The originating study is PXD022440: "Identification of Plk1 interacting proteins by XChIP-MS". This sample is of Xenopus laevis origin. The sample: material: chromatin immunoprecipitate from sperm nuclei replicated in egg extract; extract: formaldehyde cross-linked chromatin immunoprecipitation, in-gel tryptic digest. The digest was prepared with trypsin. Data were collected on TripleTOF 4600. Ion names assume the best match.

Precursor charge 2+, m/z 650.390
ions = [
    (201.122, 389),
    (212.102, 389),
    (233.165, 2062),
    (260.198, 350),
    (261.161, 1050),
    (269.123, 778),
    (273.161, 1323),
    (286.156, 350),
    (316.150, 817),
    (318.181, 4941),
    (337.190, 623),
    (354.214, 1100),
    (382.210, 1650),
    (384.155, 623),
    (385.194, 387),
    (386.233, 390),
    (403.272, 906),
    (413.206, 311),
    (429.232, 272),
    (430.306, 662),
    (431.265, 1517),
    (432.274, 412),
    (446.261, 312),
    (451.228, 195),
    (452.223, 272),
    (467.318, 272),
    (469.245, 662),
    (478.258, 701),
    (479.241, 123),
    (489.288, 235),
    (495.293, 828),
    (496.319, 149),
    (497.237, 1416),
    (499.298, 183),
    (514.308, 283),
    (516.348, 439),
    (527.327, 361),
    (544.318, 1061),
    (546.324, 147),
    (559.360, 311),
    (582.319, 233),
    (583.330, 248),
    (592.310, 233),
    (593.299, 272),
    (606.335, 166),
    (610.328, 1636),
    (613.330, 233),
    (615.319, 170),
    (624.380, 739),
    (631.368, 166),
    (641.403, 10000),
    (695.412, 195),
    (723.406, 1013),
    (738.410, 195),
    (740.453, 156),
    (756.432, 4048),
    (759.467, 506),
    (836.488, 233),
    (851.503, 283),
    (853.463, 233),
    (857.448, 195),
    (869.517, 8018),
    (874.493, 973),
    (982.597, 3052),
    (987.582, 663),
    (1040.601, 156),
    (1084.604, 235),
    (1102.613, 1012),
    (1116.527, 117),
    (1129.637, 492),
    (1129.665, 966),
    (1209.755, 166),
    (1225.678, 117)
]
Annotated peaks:
260.198 → y2+ +IK
430.306 → y4+ +GI
641.403 → y6+ +PN
869.517 → y8+ +ID
982.597 → y9+ +I
1129.665 → y10+ +F
318.181 → b3+ +GLF
431.265 → b4+ +I
756.432 → b7+ +IDP
527.327 → y5-NH3+
624.380 → y6-NH3+
851.503 → y8-H2O+
738.410 → b7-H2O+
403.272 → a4+
212.102 → int. PN
233.165 → int. LF-CO
261.161 → int. LF
269.123 → int. PNG
382.210 → int. PNGI
384.155 → int. DPNG
495.293 → int. PNGII
ID: GLFIIDPNGIIK
Match probability: 99%
Calculated mass: 1298.7598 Da | Bond coverage: 7 of 11 | Residues the ladder does not order: G1-L2, I5-D6, G9-I10, I11-K12